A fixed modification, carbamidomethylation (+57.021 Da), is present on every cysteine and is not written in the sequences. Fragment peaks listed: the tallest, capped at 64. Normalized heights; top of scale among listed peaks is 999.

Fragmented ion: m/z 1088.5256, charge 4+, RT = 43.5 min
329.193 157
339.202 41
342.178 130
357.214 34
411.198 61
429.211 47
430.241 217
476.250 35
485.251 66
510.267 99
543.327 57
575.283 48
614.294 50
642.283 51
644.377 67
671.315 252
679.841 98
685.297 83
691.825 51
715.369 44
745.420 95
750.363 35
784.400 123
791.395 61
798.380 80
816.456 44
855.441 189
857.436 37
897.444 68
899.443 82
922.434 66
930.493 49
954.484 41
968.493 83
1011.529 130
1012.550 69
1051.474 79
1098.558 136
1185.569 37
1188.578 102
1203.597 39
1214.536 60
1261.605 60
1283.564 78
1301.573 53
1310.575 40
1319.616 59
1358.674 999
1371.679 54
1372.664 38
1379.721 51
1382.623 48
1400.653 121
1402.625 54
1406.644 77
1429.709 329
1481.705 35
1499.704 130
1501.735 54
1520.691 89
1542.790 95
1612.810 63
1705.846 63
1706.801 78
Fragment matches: y3 +YFR = 485.251, y4 +E = 614.294, y5 +G = 671.315, y6 +I = 784.400, y7 +A = 855.441, y9 +GV = 1011.529, y10 +S = 1098.558, y11 +Y = 1261.605, y12 +P = 1358.674, y12²⁺ = 679.841, y13 +A = 1429.709, y13²⁺ = 715.369, y14 +L = 1542.790, y15 +Y = 1705.846, b7 = 791.395, b8 +M = 922.434, b9 +E = 1051.474, b10 +Y = 1214.536, b11 +S = 1301.573, b12 +V = 1400.653, b13 +V = 1499.704, b13²⁺ = 750.363, b14 +I = 1612.810, b16²⁺ +NA = 899.443, y32-NH3²⁺ = 1706.801, b11-H2O = 1283.564, b11-H2O²⁺ = 642.283, b12-H2O = 1382.623, b12-H2O²⁺ = 691.825, b13-H2O = 1481.705, b14-NH3²⁺ = 798.380, int. QYLA = 476.250, int. PYSGVA = 575.283
Sequence: KLEEYGAMEYSVVINASASDSAAMQYLAPYSGVAIGEYFR
Probability: 99%
Alternatives: none in contention
Modified residues: none
Molecular formula: C195H292N46O63S2
Calculated mass: 4350.0501 Da
Error: +5.3 ppm
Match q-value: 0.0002

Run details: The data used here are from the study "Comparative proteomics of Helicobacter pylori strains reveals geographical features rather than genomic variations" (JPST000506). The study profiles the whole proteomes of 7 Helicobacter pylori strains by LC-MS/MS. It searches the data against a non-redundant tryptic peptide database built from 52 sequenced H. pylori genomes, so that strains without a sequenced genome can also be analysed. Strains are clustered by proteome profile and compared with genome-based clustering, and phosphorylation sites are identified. Sample conditions: organism: Helicobacter pylori. Cleavage enzyme: trypsin.